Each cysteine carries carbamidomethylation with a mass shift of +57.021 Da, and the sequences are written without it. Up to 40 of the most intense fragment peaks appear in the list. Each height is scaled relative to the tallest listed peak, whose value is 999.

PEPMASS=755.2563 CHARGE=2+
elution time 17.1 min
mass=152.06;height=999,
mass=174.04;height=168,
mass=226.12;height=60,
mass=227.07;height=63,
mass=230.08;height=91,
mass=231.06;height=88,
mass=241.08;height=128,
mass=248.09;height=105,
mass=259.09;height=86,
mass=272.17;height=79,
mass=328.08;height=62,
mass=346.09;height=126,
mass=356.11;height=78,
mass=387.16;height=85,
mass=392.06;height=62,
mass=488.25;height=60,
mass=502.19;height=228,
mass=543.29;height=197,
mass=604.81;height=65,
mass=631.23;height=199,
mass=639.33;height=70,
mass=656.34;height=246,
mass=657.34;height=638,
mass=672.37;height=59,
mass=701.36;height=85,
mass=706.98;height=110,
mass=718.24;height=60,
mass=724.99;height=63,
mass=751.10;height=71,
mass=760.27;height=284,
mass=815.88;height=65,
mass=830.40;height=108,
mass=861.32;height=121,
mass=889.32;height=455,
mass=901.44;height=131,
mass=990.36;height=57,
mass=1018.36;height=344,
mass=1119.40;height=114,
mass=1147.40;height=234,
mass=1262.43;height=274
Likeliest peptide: RDDDEEEEEDND (99%)
PTMs: none
Formula: C55H80N16O34
Matched intensity: 42%
Bonds covered: 8 of 11
Observed mass: 1508.498 Da
Termini: one end was not made by the enzyme
Annotation: 230.08 (y2-H2O), 231.06 (y2-NH3), 248.09 (y2), 346.09 (y3-NH3), 387.16 (b3), 502.19 (b4), 631.23 (b5), 760.27 (b6), 861.32 (a7), 889.32 (b7), 990.36 (a8), 1018.36 (b8), 1119.40 (a9), 1147.40 (b9), 1262.43 (b10)

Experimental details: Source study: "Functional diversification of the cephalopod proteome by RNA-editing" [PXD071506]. The study covers Homo sapiens and Doryteuthis pealeii. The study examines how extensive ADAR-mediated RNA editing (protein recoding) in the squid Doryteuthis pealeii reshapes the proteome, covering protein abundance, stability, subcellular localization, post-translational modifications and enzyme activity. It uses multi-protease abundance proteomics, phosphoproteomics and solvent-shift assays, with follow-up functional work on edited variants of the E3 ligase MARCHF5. Digestion: trypsin. Acquisition: HCD on Orbitrap Exploris 480.